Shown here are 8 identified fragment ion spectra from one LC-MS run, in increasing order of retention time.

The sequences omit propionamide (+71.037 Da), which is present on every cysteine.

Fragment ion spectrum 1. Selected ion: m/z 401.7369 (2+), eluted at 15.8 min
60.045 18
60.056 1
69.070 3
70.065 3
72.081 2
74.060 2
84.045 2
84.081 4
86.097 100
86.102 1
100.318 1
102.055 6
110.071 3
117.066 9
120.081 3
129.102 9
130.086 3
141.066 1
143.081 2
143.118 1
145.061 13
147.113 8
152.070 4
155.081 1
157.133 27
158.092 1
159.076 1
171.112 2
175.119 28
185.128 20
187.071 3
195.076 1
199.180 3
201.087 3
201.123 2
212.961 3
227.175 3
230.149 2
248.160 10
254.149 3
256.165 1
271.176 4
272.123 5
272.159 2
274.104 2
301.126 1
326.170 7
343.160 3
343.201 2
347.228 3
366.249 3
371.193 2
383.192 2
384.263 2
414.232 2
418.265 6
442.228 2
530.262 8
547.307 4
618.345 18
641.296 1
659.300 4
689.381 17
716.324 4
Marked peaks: 147.11 [y1] | 248.16 [y2] | 347.23 [y3] | 418.27 [y4] | 547.31 [y5] | 618.35 [y6] | 689.38 [y7] | 185.13 [b2] | 256.17 [b3] | 129.10 [y1-H2O] | 130.09 [y1-NH3] | 230.15 [y2-H2O] | 201.12 [y4-NH3^2] | 157.13 [a2] | 143.08 [int AA] | 143.12 [int AV-CO] | 171.11 [int AV] | 201.09 [int AE] | 254.15 [int AVT-H2O] | 272.12 [int AAE] | 272.16 [int AVT] | 343.16 [int AAEA] | 371.19 [int AEAV] | 72.08 [Imm-V] | 74.06 [Imm-T] | 84.05 [Imm-E-H2O] | 84.08 [Imm-K-NH3] | 86.10 [Imm-L/I] | 102.06 [Imm-E]
Putative peptide: IAAEAVTK
ID confidence: 99%
Theoretical neutral mass: 801.4596 Da | Residues the ladder does not order: none

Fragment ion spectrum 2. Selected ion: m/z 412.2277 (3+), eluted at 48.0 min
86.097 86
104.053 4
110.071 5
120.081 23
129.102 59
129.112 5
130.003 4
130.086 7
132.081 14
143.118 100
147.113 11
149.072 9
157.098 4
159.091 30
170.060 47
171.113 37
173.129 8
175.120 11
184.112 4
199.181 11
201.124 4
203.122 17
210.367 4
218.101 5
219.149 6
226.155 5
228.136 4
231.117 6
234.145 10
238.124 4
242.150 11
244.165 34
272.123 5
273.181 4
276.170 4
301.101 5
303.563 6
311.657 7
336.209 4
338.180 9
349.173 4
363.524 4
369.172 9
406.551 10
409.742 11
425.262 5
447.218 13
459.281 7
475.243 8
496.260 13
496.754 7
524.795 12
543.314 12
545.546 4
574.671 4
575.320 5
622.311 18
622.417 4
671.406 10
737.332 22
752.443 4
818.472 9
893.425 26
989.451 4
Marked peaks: 147.11 [y1] | 244.17 [y2] | 543.31 [y5] | 671.41 [y6] | 336.21 [y6^2] | 818.47 [y7] | 409.74 [y7^2] | 459.28 [y8^2] | 524.80 [y9^2] | 496.26 [b8^2] | 129.10 [y1-H2O] | 130.09 [y1-NH3] | 226.16 [y2-H2O] | 406.55 [prec-NH3^3] | 86.10 [Imm-L/I] | 104.05 [Imm-M] | 120.08 [Imm-F] | 159.09 [Imm-W]
Putative peptide: WMVFKGEIPK
ID confidence: 99%
Theoretical neutral mass: 1233.6580 Da | Residues the ladder does not order: G6-I8
Another precursor seems to contribute: GLAVGVDFHYR [z=3] - 171.11 [b2] | 175.12 [y1] | 242.15 [b3] | 338.18 [y2] | 475.24 [y3] | 622.31 [y4] | 737.33 [y5] | 893.43 [y7]

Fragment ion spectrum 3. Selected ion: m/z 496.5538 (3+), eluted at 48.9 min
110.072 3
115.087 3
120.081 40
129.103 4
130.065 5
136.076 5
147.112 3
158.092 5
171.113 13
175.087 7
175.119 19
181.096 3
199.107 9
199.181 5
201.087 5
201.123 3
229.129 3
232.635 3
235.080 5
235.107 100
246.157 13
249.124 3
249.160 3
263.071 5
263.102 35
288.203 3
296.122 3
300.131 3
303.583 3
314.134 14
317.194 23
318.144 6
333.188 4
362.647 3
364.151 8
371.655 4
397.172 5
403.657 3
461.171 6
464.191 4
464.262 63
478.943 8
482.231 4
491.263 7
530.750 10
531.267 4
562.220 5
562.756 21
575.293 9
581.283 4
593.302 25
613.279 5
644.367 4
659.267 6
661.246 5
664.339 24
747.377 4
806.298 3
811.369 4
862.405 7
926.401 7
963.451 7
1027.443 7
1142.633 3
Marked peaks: 175.12 [y1] | 246.16 [y2] | 317.19 [y3] | 464.26 [y4] | 232.64 [y4^2] | 593.30 [y5] | 664.34 [y6] | 811.37 [y7] | 926.40 [y8] | 1027.44 [y9] | 562.76 [y10^2] | 613.28 [y11^2] | 263.10 [b2] | 364.15 [b3] | 158.09 [y1-NH3] | 229.13 [y2-NH3] | 575.29 [y5-H2O] | 747.38 [y7-CH4SO] | 862.41 [y8-CH4SO] | 963.45 [y9-CH4SO] | 581.28 [y11-CH4SO^2] | 659.27 [b6-H2O] | 806.30 [b7-H2O] | 235.11 [a2] | 171.11 [int TP-CO] | 181.10 [int TP-H2O] | 199.11 [int TP] | 201.09 [int AE] | 249.12 [int FT] | 263.07 [int DM[Oxidation]] | 296.12 [int PTD-H2O] | 314.13 [int PTD] | 461.17 [int PTDM[Oxidation]] | 661.25 [int PTDM[Oxidation]AE] | 120.08 [Imm-F]
Putative peptide: DFTPTDM[Oxidation]AEFAAR
ID confidence: 99%
Theoretical neutral mass: 1486.6398 Da | Residues the ladder does not order: D1-F2

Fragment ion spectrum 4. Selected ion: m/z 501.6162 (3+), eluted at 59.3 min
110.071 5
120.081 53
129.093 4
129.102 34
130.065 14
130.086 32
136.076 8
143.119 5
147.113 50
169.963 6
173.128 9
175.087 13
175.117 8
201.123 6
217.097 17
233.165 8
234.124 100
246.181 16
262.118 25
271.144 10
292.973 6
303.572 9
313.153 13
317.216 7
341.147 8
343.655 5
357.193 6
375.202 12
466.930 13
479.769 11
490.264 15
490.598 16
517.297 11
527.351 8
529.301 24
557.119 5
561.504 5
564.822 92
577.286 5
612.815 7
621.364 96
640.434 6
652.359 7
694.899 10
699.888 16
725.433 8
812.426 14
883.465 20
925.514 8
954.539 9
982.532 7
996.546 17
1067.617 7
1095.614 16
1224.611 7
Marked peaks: 147.11 [y1] | 246.18 [y2] | 317.22 [y3] | 517.30 [y5] | 479.77 [y9^2] | 564.82 [y11^2] | 621.36 [y12^2] | 694.90 [y13^2] | 262.12 [b2] | 375.20 [b3] | 129.10 [y1-H2O] | 130.09 [y1-NH3] | 357.19 [b3-H2O] | 234.12 [a2] | 120.08 [Imm-F]
Putative peptide: NFLAVLRGDAEAVK
ID confidence: 99%
Theoretical neutral mass: 1501.8253 Da | Residues the ladder does not order: A4-V5, L6-D9, A10-E11

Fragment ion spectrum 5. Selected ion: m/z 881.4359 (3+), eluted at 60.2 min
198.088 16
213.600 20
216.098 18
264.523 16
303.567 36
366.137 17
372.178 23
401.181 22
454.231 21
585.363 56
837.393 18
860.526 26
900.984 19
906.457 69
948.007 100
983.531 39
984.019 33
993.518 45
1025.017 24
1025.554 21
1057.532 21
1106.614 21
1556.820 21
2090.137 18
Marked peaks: 585.36 [y5] | 860.53 [y7] | 1556.82 [y13] | 948.01 [y16^2] | 983.53 [y17^2] | 216.10 [b3] | 401.18 [b5] | 198.09 [b3-H2O] | 454.23 [int PQID]
Putative peptide: GGTNAEM[Oxidation]APQIDYTAM[Oxidation]VFKPIVEK
ID confidence: 90%
Theoretical neutral mass: 2641.2768 Da | Residues the ladder does not order: G1-T3, N4-A5, E6-M7, P9-I11, D12-V17, F18-K19, P20-K24

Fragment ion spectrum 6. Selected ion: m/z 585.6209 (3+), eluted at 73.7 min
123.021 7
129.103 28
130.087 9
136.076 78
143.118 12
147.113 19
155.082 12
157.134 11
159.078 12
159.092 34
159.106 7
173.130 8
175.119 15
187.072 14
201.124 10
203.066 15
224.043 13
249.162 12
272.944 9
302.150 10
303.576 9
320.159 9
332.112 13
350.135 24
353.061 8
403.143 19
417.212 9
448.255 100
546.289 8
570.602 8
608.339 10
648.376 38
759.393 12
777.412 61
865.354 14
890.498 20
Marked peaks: 147.11 [y1] | 448.26 [y4] | 648.38 [y6] | 777.41 [y7] | 890.50 [y8] | 187.07 [b2] | 350.14 [b3] | 865.35 [b8] | 129.10 [y1-H2O] | 130.09 [y1-NH3] | 759.39 [y7-H2O] | 159.08 [a2] | 155.08 [int PG] | 173.13 [int IS-CO] | 201.12 [int IS] | 203.07 [int SD] | 302.15 [int PGF] | 403.14 [int SDEA] | 136.08 [Imm-Y]
Putative peptide: ADYISDEALESLPGFK
ID confidence: 90%
Theoretical neutral mass: 1753.8410 Da | Residues the ladder does not order: A1-D2, I4-A8, S11-L12, P13-F15

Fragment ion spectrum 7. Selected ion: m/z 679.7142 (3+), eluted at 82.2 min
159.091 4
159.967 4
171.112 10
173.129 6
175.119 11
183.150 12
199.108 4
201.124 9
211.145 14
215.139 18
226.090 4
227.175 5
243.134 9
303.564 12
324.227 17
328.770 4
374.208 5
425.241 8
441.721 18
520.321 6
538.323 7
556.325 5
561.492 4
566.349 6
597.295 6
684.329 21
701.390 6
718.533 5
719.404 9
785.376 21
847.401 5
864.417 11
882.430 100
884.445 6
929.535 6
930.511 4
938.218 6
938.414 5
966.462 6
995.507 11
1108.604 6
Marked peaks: 175.12 [y1] | 597.30 [y5] | 684.33 [y6] | 785.38 [y7] | 882.43 [y8] | 441.72 [y8^2] | 995.51 [y9] | 1108.60 [y10] | 243.13 [b2] | 556.33 [b5] | 719.40 [b6] | 929.54 [b8] | 864.42 [y8-H2O] | 425.24 [b4-H2O] | 538.32 [b5-H2O] | 701.39 [b6-H2O] | 215.14 [a2] | 171.11 [int PT-CO] | 173.13 [int IS-CO] | 183.15 [int PL-CO] | 199.11 [int PT] | 201.12 [int IS] | 211.15 [int PL] | 227.18 [int LI] | 324.23 [int PLL] | 374.21 [int LYP]
Putative peptide: ELISLYPLLLPTSSSFTR
ID confidence: 99%
Theoretical neutral mass: 2036.1194 Da | Residues the ladder does not order: E1-L2, I3-L5, P7-L8, S14-T17

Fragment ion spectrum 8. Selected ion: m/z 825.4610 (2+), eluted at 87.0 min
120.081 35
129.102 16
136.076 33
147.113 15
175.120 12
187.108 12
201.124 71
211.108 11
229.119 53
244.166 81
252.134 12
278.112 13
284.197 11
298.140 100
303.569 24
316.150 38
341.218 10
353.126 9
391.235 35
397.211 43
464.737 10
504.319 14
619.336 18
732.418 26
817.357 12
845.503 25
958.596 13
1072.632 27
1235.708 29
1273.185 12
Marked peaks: 147.11 [y1] | 244.17 [y2] | 391.24 [y3] | 504.32 [y4] | 619.34 [y5] | 732.42 [y6] | 845.50 [y7] | 958.60 [y8] | 1072.63 [y9] | 1235.71 [y10] | 229.12 [b2] | 316.15 [b3] | 129.10 [y1-H2O] | 211.11 [b2-H2O] | 298.14 [b3-H2O] | 397.21 [b4-H2O] | 201.12 [a2] | 187.11 [int SV] | 278.11 [int YN] | 341.22 [int NLL] | 120.08 [Imm-F] | 136.08 [Imm-Y]
Putative peptide: DLSVYNLLLDIFPK
ID confidence: 99%
Theoretical neutral mass: 1648.9076 Da | Residues the ladder does not order: D1-L2

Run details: Taxonomy: Bos taurus. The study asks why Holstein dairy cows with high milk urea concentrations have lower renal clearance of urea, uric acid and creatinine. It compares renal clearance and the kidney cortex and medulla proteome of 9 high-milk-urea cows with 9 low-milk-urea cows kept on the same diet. Sample details: strain: German Holstein; material: kidney cortex and medulla; medium: total mixed ration, 15% crude protein. The digestion used trypsin. Spectrometer: Q Exactive HF.